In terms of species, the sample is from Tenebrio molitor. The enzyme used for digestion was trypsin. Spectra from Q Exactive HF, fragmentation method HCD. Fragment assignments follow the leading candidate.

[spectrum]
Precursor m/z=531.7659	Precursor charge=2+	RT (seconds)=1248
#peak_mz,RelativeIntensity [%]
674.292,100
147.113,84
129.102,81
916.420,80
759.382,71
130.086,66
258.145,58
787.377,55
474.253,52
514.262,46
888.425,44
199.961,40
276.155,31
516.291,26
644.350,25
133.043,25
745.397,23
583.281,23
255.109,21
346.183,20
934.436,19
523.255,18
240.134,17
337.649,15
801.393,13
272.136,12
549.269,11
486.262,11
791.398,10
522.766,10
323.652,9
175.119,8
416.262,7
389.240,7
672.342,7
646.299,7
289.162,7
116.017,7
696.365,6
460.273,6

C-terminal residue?
K, that is, lysine.

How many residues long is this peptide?
The peptide has 8 residues.

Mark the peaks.
y1 = 147.11, y2 = 276.16, y3 = 389.24, y4 = 549.27, y6 = 791.40, y7^2 = 474.25, b2 = 272.14, b4 = 514.26, b5 = 674.29, b5^2 = 337.65, b6 = 787.38, b7 = 916.42, y1-18 = 129.10, y1-17 = 130.09, y2-18 = 258.15, b2-17 = 255.11, a5 = 646.30, a6 = 759.38, a7 = 888.43, p-18^2 = 522.77, p-17^2 = 523.26, Imm-C(cam) = 133.04

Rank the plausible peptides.
DRLEC(+57.02)IEK - near certain

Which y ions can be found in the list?
y1, y2, y3, y4, y6 and y7.

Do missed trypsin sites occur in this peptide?
1, after R2.